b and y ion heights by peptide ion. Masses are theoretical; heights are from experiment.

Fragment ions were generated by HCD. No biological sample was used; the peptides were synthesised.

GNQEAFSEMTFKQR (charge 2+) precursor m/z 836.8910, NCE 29
172.072 159 b2
175.119 159 y1
300.130 159 b3
303.178 159 y2
429.173 159 b4
431.272 204 y3
500.210 114 b5
578.341 159 y4
587.290 114 y9²⁺
622.808 114 y10²⁺
647.278 45 b6
679.389 204 y5
687.330 136 y11²⁺
751.359 182 y12²⁺
810.429 340 y6
939.472 272 y7
1026.504 999 y8
1173.572 908 y9
1244.609 704 y10
1373.652 227 y11

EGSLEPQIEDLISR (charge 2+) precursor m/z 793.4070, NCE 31
175.119 20 y1
187.071 20 b2
262.151 40 y2
274.103 90 b3
375.235 20 y3
387.187 40 b4
488.319 80 y4
516.230 30 b5
535.796 170 y9²⁺
603.346 50 y5
732.389 100 y6
845.473 110 y7
973.531 40 y8
1070.584 999 y9
1199.627 110 y10
1312.711 20 y11

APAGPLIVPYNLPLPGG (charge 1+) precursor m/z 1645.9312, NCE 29
230.114 200 y3
297.156 10 b4
440.250 250 y5
507.293 120 b6
553.334 70 y6
620.377 400 b7
667.377 20 y7
719.445 999 b8
816.498 30 b9
927.493 669 y9
979.561 70 b10
1026.562 140 y10
1093.604 140 b11
1206.688 529 b12
1303.741 20 b13
1349.783 20 y13
1406.804 20 y14
1416.825 170 b14

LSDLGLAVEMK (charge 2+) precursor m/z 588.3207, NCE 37
147.113 270 y1
201.123 729 b2
278.153 729 y2
316.150 869 b3
407.196 509 y3
429.234 20 b4
486.256 130 b5
506.264 450 y4
577.301 579 y5
670.377 30 b7
690.385 210 y6
747.407 999 y7
860.491 280 y8
975.518 330 y9
1062.550 340 y10